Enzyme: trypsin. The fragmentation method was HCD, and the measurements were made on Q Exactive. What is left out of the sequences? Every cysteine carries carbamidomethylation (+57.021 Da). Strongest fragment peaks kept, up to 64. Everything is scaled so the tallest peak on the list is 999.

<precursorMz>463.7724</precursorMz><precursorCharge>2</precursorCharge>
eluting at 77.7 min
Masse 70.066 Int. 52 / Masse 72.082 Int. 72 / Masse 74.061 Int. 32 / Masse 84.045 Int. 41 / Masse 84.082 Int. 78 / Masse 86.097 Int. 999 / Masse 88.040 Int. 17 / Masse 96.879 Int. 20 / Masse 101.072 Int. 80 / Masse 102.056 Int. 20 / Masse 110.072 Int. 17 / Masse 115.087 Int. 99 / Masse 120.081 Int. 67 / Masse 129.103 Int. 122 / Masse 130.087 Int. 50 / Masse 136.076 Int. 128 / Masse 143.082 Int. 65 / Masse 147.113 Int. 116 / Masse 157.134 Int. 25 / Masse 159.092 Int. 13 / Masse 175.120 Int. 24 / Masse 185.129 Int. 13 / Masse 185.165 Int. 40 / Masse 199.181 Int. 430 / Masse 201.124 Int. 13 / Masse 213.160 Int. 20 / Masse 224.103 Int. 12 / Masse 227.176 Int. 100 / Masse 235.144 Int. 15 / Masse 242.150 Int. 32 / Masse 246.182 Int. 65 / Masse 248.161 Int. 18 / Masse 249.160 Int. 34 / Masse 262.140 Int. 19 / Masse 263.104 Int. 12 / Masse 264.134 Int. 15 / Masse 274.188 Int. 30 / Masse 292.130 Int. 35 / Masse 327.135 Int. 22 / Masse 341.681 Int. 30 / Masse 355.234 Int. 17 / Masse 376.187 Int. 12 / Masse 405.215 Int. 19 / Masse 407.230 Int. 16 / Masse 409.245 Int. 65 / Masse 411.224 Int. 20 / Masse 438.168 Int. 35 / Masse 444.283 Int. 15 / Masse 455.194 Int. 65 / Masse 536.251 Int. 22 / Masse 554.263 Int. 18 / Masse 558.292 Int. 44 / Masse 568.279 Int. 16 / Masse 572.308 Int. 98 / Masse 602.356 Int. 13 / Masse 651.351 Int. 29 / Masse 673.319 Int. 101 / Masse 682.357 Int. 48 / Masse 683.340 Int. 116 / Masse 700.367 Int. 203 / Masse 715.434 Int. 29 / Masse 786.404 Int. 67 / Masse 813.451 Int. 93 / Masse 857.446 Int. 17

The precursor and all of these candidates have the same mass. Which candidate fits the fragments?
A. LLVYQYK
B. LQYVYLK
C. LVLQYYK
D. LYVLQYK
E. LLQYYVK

Candidate E, LLQYYVK. Match counts for b and y ions: 5 for A, 5 for B, 4 for C, 3 for D and 9 for E.

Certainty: firm
Explained peaks: 72.082 is Imm-V | 84.045 is Imm-Q-NH3 | 84.082 is Imm-K-NH3 | 86.097 is Imm-L/I | 101.072 is Imm-Q | 129.103 is y1-H2O | 130.087 is y1-NH3 | 136.076 is Imm-Y | 147.113 is y1 | 199.181 is a2 | 227.176 is b2 | 242.150 is int LQ | 246.182 is y2 | 264.134 is int QY-CO | 292.130 is int QY | 327.135 is int YY | 355.234 is b3 | 405.215 is int LQY | 407.230 is y6++ | 409.245 is y3 | 455.194 is int QYY | 554.263 is int QYYV | 568.279 is int LQYY | 572.308 is y4 | 683.340 is y5-NH3 | 700.367 is y5 | 813.451 is y6